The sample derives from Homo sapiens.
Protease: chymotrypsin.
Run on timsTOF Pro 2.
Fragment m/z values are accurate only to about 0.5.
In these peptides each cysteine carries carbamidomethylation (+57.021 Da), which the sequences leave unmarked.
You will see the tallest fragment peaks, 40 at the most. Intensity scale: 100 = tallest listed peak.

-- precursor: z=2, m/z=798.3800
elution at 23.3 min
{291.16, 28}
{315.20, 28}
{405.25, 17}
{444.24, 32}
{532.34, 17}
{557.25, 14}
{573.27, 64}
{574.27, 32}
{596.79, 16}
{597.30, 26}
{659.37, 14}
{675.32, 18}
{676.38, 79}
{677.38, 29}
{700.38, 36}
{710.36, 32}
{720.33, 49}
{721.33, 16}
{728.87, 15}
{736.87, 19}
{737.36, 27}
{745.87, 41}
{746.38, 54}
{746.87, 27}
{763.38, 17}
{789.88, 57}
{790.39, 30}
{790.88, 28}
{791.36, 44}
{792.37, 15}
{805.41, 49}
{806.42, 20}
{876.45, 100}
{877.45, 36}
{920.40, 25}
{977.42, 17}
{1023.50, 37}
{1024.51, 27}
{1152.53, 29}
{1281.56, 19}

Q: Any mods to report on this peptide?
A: No.

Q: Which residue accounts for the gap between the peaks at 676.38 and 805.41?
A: The gap amounts to 129.03; the matching residue is glutamate (E) at residue mass 129.04.

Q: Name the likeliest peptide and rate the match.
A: SNIEEFAEGSKINAS
Conf.: 99%
Lower-ranked matches: none

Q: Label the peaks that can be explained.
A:
- y9, 876.45
- y7, 676.38
- b5, 573.27
- y8, 805.41
- b6, 720.33
- b7, 791.36
- b14^2+ or y14-H2O^2+, 745.87
- y10, 1023.50
- y9 iso1, 877.45
- b4, 444.24
- b13^2+, 710.36
- b5 iso1, 574.27
- y11, 1152.53
- y7 iso1, 677.38
- b3, 315.20
- y3, 291.16
- y10 iso1, 1024.51
- b8, 920.40
- y8 iso1, 806.42
- y12, 1281.56
- y5, 532.34
- a7, 763.38
- b9, 977.42
- b11^2+, 596.79
- b6 iso1, 721.33
- b7 iso1, 792.37
- y7-NH3, 659.37

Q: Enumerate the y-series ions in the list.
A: y3, y5, y7, y8, y9, y10, y11 and y12.

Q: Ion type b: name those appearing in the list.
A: b3, b4, b5, b6, b7, b8, b9, b11 and b13.

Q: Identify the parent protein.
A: Heterogeneous nuclear ribonucleoprotein D-like (HNRNPDL, O14979), residues 127 to 141.

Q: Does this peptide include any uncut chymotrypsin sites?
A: 1 skipped, after F6.